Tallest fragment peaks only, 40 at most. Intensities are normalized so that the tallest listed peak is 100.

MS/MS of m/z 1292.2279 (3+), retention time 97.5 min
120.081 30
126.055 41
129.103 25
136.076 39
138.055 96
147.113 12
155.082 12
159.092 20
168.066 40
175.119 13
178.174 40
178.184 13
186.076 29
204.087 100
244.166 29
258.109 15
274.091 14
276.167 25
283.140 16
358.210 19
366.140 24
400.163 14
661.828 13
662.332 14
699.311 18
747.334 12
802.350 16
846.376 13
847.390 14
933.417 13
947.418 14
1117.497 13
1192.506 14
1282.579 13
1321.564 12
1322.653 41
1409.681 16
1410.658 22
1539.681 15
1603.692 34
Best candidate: HDFIGEFTSTFQEMQEGTAN[+0.9840]PGQEMQWDC[+57.0215]IN[+0.9840]PK (0.45) or HDFIGEFTSTFQEMQEGTANPGQEMQ[+0.9840]WDC[+57.0215]INPK with an M+1 precursor (0.20) or HDFIGEFTSTFQEMQ[+0.9840]EGTANPGQEMQWDC[+57.0215]IN[+0.9840]PK (0.20)
Measured neutral mass: 3873.662 Da
Ions assigned for the first candidate: y1 147.113 | y2 244.166 | y6 747.334 | y7 933.417 | y9 1192.506 | y10 1321.564 | y13 1603.692 | y13++ 802.350 | b3 400.163 | b6 699.311 | b7 846.376 | b11 1282.579 | b13 1539.681 | y1-H2O 129.103 | b10-H2O 1117.497 | internal-PGQ 283.140 | imm(F) 120.081 | imm(W) 159.092

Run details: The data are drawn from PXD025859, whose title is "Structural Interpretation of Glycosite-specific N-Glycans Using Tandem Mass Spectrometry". Sample details: organism: Mus musculus; material: brain; treatment: untreated; extract: MAX glycopeptide enrichment. Protease for the digest: trypsin. MS2 spectra: HCD, acquired on Orbitrap Fusion Lumos.